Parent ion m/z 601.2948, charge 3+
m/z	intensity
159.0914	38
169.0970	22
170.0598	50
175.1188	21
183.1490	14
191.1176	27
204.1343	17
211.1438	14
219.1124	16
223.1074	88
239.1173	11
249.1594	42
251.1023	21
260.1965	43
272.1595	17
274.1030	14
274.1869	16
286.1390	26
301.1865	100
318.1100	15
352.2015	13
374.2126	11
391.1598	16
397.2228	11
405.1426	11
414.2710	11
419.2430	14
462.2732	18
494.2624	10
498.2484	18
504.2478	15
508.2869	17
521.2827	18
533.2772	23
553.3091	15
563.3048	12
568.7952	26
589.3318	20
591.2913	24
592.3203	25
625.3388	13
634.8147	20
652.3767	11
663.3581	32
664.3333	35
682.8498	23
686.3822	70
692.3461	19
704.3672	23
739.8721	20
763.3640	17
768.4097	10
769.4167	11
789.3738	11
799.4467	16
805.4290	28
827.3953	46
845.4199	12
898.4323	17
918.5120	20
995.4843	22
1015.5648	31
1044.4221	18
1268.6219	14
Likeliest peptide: SYTGLIGDPAYSDAMIK
Confidence in the match: probable
Also possible: none in contention
Theoretical neutral mass: 1800.8604 Da
Explained intensity: 30%
Bond coverage: 7 of 16
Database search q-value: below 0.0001
Source protein: Aromatic amino acid aminotransferase (tyrB, Q5LM44)
Protein's organism: Ruegeria pomeroyi
Neutral mass: 1800.863 Da
Residues the ladder does not order: S1-Y2, T3-D8, S12-D13, A14-M15, I16-K17
Explained peaks: 260.20: y2, 462.27: y4, 664.33: y6, 827.40: y7, 898.43: y8, 995.48: y9, 498.25: y9++, 251.10: b2, 374.21: y3-NH3, 391.16: b4-H2O, 504.25: b5-H2O, 789.37: b8-H2O, 223.11: a2, 272.16: int TGL, 274.10: int SDA, 286.14: int IGD, 318.11: int DAM, 405.14: int SDAM
Further peaks fit a co-eluting peptide: RAPVEVFHEALDNIKPSVEVR, charge 4, m/z 602.08; its peaks: 175.12: y1, 274.19: y2, 553.31: b5, 589.33: y5, 652.38: b6, 686.38: y6, 799.45: b7

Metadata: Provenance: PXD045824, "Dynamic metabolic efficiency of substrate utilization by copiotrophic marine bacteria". Species in the dataset: Alteromonas macleodii and Ruegeria pomeroyi DSS-3. The sample: strain: DSS-3; material: cells; medium: acetate. For digestion, trypsin was used. Acquired on Orbitrap Fusion.